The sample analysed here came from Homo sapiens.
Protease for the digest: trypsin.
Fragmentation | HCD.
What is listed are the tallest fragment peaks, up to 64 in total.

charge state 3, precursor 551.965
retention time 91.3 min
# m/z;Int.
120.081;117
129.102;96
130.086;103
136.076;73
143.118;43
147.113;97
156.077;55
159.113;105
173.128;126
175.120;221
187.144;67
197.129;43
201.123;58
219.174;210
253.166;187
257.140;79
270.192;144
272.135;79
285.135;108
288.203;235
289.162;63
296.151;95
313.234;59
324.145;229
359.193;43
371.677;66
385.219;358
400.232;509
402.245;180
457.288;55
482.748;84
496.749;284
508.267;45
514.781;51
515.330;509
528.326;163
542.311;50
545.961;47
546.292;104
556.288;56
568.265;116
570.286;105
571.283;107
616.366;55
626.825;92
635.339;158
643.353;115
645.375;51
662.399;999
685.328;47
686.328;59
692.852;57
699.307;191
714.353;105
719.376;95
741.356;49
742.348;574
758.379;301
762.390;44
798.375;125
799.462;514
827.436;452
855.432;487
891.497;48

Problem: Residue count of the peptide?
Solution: Residues: 14.

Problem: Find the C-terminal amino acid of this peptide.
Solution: R, that is, arginine.

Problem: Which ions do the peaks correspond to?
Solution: 120.081 = Imm-F | 175.120 = y1 | 253.166 = b2-NH3 | 257.140 = int HF-CO | 270.192 = b2 | 272.135 = y2-NH3 | 285.135 = int HF | 289.162 = y2 | 371.677 = b7^2+ | 385.219 = b3 | 400.232 = y6^2+ | 402.245 = y3 | 496.749 = b9^2+ | 515.330 = y4 | 542.311 = y9^2+ | 545.961 = precursor-H2O^3+ | 546.292 = precursor-NH3^3+ | 570.286 = b10^2+ | 571.283 = b5 | 626.825 = b11^2+ | 635.339 = y11^2+ | 645.375 = y5-NH3 | 662.399 = y5 | 685.328 = b6 | 692.852 = y12^2+ | 714.353 = a7 | 742.348 = b7 | 762.390 = y13-NH3^2+ | 799.462 = y6 | 827.436 = a8 | 855.432 = b8

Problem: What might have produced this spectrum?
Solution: IRN(+0.98)GENGIHFLLNR
Match probability: 0.99

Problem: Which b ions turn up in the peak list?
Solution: b2, b3, b5, b6, b7, b8, b9, b10 and b11.

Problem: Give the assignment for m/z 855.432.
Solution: m/z 855.432 is b8: the first 8 residues (IRNGENGI), charge 1+.

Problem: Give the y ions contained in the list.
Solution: y1, y2, y3, y4, y5, y6, y9, y11 and y12.